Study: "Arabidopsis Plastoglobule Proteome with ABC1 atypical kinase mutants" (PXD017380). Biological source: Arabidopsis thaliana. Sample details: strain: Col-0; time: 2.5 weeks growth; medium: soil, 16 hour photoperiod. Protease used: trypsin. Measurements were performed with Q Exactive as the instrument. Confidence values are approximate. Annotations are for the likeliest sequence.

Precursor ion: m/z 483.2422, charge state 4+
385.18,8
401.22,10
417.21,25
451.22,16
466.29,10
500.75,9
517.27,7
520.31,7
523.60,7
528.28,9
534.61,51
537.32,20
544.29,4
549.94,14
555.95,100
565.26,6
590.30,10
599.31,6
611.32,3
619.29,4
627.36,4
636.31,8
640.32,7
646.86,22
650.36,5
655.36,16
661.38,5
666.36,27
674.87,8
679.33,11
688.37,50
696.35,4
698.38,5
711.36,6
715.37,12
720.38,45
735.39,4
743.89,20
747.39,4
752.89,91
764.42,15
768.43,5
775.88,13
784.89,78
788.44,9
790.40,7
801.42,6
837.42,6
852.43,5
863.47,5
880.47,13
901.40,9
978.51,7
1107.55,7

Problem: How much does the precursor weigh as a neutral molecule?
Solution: First m/z − 1.00728, then × 4: 1928.940 Da.

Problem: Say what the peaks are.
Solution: {"y4": 537.32, "y5 +E": 666.36, "y10++": 646.86, "y11++ +M[Oxidation]": 720.38, "y12++ +E": 784.89, "y12+++": 523.60, "y13+++ +P": 555.95, "y13++++": 417.21, "y11-CH4SO++": 688.37, "y11-H2O++": 711.36, "y12-CH4SO++": 752.89, "y12-H2O++": 775.88, "internal LREE": 528.28}

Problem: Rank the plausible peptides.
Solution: YTPEM[Oxidation]LREEVEAYKR [almost certain, 99%]